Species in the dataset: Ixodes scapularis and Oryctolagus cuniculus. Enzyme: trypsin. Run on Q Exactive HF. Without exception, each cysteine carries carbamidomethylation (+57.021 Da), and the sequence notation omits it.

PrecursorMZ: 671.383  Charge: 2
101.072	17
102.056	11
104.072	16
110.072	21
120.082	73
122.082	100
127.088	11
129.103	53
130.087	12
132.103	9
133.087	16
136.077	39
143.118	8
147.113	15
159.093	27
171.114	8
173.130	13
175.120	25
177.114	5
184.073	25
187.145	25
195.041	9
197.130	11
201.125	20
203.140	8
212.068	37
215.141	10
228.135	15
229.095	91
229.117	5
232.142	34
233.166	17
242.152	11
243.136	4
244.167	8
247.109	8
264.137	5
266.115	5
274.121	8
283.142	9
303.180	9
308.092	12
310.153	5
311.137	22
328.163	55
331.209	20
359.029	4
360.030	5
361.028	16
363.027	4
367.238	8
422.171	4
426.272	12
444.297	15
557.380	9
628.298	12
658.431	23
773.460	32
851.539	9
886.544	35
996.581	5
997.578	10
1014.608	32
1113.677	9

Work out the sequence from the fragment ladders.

The precursor ion (m/z 671.383, charge 2+) has a neutral mass of 1340.751 Da.

Starting from water plus a proton (19.018), the y series reads from the C-terminus:
y1 175.120: +156.102 = R
y2 232.142: +57.022 = G
y3 331.209: +99.067 = V
y4 444.297: +113.088 = L/I
y5 557.380: +113.083 = L/I
y6 658.431: +101.051 = T
y7 773.460: +115.029 = D
y8 886.544: +113.084 = L/I
y9 1014.608: +128.064 = Q
y10 1113.677: +99.069 = V
Mass difference, last y ion to MH+: 228.08 = a gap that may be M + P, or N + N (this step gives no order)

Here is the b series, read from the N-terminus and starting from a proton (1.007):
b2 229.095: +228.088 = a gap that may be M + P, or N + N (this step gives no order)
b3 328.163: +99.068 = V

What the steps support is (228.088 Da)VQLDTLLVGR; they leave the rest open. L stands for leucine or isoleucine, which have the same mass.

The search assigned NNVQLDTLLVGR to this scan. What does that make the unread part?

NN weighs 228.086, for the gap of 228.088.
Peptide mass: 1340.741 Da (calculated).

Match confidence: very high
Annotation:
101.072  imm Q
175.120  y1
212.068  b2-NH3
229.095  b2
232.142  y2
310.153  b3-H2O
311.137  b3-NH3
328.163  b3
331.209  y3
444.297  y4
557.380  y5
658.431  y6
773.460  y7
886.544  y8
996.581  y9-H2O
997.578  y9-NH3
1014.608  y9
1113.677  y10